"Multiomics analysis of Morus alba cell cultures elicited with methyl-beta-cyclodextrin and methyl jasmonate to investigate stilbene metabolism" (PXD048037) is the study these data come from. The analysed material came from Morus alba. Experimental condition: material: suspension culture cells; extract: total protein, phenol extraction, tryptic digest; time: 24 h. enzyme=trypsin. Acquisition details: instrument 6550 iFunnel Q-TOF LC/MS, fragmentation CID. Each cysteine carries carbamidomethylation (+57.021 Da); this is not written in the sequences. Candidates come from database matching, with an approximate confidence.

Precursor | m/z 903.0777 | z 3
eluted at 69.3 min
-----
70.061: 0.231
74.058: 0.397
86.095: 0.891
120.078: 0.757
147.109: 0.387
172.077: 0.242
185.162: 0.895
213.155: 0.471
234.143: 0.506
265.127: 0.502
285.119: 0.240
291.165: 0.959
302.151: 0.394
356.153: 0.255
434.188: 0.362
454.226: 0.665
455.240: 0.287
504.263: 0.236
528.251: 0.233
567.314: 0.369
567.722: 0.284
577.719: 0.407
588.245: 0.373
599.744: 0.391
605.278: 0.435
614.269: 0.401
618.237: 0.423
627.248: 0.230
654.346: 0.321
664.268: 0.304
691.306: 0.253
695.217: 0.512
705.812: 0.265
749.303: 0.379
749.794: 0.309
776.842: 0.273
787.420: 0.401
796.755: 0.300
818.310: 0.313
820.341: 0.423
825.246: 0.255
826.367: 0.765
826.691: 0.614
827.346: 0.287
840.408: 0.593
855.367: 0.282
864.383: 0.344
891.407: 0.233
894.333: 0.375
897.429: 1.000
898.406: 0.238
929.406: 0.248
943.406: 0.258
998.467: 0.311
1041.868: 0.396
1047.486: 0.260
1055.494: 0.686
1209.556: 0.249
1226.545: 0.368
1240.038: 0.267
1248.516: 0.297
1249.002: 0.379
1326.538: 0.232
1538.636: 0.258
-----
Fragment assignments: 234.143 is y2 +SK, 291.165 is y3 +G, 454.226 is y4 +Y, 567.314 is y5 +I, 654.346 is y6 +S, 840.408 is y8 +GE, 897.429 is y9 +G, 998.467 is y10 +T, 1055.494 is y11 +G, 528.251 is y11^2, 1226.545 is y13 +GN, 1047.486 is b10, 1209.556 is y13-NH3, 605.278 is y13-NH3^2, 691.306 is y15-NH3^2, 943.406 is y20-NH3^2, 185.162 is a2, 302.151 is int PGF, 74.058 is T immonium, 86.095 is L/I immonium
Hits:
  VIPGFMCQGGDFTAGNGTGGESIYGSK 0.90
Calculated mass: 2706.2054 Da
Matched intensity: 39%
Backbone bonds with an ion: 11 of 26
Order taken from the database: V1-G10, D11-A14, G15-N16, G20-E21, S26-K27